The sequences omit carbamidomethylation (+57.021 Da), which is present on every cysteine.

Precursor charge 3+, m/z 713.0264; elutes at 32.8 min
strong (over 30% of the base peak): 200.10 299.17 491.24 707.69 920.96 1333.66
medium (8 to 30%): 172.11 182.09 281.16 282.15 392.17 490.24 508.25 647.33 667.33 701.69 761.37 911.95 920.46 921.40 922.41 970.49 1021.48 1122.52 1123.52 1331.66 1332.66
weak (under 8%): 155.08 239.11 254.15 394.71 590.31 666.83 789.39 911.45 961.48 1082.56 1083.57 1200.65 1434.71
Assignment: QAVPATHTPLTVCNGVVGCR
Confidence in the match: 90%
Also possible: none close
Calculated mass: 2136.0568 Da
Error: +0.3 ppm
Intensity explained: 37%
Backbone bonds with an ion: 9 of 19
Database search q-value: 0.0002
Protein: Intraflagellar transport protein 144 (IFT144, A9XPA7)
Position in protein: 612-631
Taxon: Chlamydomonas reinhardtii
Measured neutral mass: 2136.057 Da
Annotated peaks:
a2	172.11
b2-H2O	182.09
b2	200.10
b3-H2O	281.16
b3-NH3	282.15
b3	299.17
y3	392.17
b8-H2O++	394.71
y4	491.24
int(PATHT)	508.25
y5	590.31
y6	647.33
y7	761.37
b8-NH3	789.39
y17-NH3++	911.45
y8	921.40
y12	1331.66

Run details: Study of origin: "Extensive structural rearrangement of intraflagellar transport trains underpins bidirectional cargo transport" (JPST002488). Source species: Chlamydomonas reinhardtii. Conditions of this sample: strain: CC-4422 (dhc1b-3, mt+); genotype: dhc1b-3 temperature-sensitive dynein-2 heavy chain mutant; material: cilia; treatment: 34 °C for 10 hours, in situ DSSO cross-linking; medium: Tris-acetate-phosphate (TAP); extract: DSSO cross-linked peptides, size exclusion chromatography fraction; fraction: SEC C4. Protein cleavage by trypsin. The data come from Orbitrap Eclipse.